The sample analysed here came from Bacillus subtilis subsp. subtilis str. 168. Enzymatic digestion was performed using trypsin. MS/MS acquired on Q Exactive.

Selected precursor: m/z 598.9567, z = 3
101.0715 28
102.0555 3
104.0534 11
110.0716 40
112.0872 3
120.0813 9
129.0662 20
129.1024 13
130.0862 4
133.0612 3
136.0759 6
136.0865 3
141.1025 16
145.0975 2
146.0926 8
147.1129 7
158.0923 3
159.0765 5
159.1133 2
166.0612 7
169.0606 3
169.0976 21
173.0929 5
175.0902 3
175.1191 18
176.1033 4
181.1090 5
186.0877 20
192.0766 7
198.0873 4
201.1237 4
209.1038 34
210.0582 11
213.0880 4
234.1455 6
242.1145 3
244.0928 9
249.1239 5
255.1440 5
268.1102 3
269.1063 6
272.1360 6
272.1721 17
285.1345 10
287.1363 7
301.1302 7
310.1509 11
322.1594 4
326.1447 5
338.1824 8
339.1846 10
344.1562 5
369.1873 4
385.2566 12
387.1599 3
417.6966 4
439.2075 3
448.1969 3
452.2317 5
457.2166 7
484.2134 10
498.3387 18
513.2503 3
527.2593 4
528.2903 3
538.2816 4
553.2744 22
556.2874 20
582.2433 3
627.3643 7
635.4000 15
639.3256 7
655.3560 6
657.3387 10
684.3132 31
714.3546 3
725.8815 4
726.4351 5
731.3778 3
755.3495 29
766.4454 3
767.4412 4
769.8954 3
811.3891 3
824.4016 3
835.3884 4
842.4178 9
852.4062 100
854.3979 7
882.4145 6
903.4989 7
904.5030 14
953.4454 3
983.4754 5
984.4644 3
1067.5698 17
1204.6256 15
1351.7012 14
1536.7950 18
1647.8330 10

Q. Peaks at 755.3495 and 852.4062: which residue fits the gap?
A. The separation is 97.0567, consistent with proline (P) at residue mass 97.0528.

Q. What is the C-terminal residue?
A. Arginine, i.e. R.

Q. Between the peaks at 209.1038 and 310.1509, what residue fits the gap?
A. The gap amounts to 101.0471; the matching residue is threonine (T) at residue mass 101.0477.

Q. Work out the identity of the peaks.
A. immonium Q = 101.07, immonium M = 104.05, immonium H = 110.07, immonium R-NH3 = 112.09, immonium F = 120.08, immonium Y = 136.08, int(PA-CO) = 141.10, y1-NH3 = 158.09, int(TG) = 159.08, int(PA) = 169.10, y1 = 175.12, a2 = 181.11, int(GQ) = 186.09, int(VT) = 201.12, b2 = 209.10, int(TF) = 249.12, y2-NH3 = 272.14, int(TGQ) = 287.14, b3 = 310.15, y7-H2O++ = 417.70, b4-H2O = 439.21, y3 = 452.23, b4 = 457.22, a5 = 528.29, b5-H2O = 538.28, y4 = 553.27, b5 = 556.29, b6-H2O = 639.33, b6 = 657.34, y5 = 684.31, b7 = 714.35, y6 = 755.35, b8-H2O = 824.40, y7-NH3 = 835.39, b8 = 842.42, y7 = 852.41, y8 = 953.45

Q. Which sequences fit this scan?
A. AHTFVTGQTPAMTYNR
P(correct): 99%
Not ruled out: none